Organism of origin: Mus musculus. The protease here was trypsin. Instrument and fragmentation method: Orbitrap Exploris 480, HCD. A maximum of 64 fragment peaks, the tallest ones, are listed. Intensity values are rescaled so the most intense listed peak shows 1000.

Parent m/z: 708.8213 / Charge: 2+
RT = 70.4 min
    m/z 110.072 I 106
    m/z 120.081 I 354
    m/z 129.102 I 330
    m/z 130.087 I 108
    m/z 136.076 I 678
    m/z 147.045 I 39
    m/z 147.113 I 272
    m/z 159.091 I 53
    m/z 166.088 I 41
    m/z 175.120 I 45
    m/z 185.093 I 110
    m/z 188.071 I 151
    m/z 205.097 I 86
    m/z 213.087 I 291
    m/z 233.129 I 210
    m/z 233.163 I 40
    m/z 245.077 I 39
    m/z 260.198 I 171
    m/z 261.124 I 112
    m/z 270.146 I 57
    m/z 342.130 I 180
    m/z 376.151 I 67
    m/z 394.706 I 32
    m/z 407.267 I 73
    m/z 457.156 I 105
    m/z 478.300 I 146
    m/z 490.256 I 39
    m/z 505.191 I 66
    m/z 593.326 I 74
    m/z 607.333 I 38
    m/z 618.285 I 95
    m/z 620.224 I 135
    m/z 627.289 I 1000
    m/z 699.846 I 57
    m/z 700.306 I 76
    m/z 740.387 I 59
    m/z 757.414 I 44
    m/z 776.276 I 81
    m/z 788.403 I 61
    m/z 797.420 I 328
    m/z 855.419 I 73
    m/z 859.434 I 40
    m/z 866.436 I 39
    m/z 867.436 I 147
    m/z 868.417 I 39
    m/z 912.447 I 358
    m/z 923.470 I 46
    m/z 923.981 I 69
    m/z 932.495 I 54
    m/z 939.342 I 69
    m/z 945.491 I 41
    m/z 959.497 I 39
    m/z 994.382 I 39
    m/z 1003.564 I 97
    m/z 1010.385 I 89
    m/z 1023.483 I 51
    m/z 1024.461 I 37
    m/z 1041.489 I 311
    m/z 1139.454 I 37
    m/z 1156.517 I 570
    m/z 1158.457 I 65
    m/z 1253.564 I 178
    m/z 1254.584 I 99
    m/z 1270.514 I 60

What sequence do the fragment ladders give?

A neutral mass of 1415.628 Da follows from the precursor at m/z 708.8213 with charge 2+.

Take water plus a proton (19.018) as the start and read the y series from the C-terminus:
y1 147.113: +128.095 = K
y2 260.198: +113.085 = L/I
y3 407.267: +147.069 = F
y4 478.300: +71.033 = A
y5 593.326: +115.026 = D
y6 740.387: +147.061 = F
y7 797.420: +57.033 = G
y8 912.447: +115.027 = tentatively D
y9 1041.489: +129.042 = E
y10 1156.517: +115.028 = D
y11 1253.564: +97.047 = P
Remaining mass between the last y ion and MH+: 163.07 = Y

Starting from a proton (1.007), the b series reads from the N-terminus:
b2 261.124: +260.117 = a gap that fits L/I + M(+15.99), or P + Y (order open)
b3 376.151: +115.027 = D
b4 505.191: +129.040 = E
b5 620.224: +115.033 = tentatively D
b? 939.342: +319.118 = residues not identified by this step
b? 1010.385: +71.043 = A
Beyond the last b ion, up to the whole peptide (MH+, less water): 388.24 = residues not identified by this step

The steps fix YPDE[gap 115.033]GFDAFLK, where a mass stands for residues that they leave open. I and L are not distinguished.

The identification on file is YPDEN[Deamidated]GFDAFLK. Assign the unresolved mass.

115.033: N[Deamidated], 115.027 by calculation
Total: 1415.625 Da calculated, 1415.628 Da from the precursor.

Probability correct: 99%
Peak assignments: 120.081 F immonium, 129.102 y1-18, 130.087 y1-17, 136.076 Y immonium, 147.113 y1, 185.093 int PD-28, 205.097 int GF, 213.087 int PD, 233.129 a2, 245.077 int DE, 260.198 y2, 261.124 b2, 342.130 int PDE, 376.151 b3, 407.267 y3, 457.156 int PDEN[Deamidated], 478.300 y4, 505.191 b4, 593.326 y5, 618.285 y11-18^2, 620.224 b5, 627.289 y11^2, 700.306 parent-17^2, 740.387 y6, 797.420 y7, 912.447 y8, 939.342 b8, 1010.385 b9, 1023.483 y9-18, 1024.461 y9-17, 1041.489 y9, 1139.454 b10-18, 1156.517 y10, 1253.564 y11, 1270.514 b11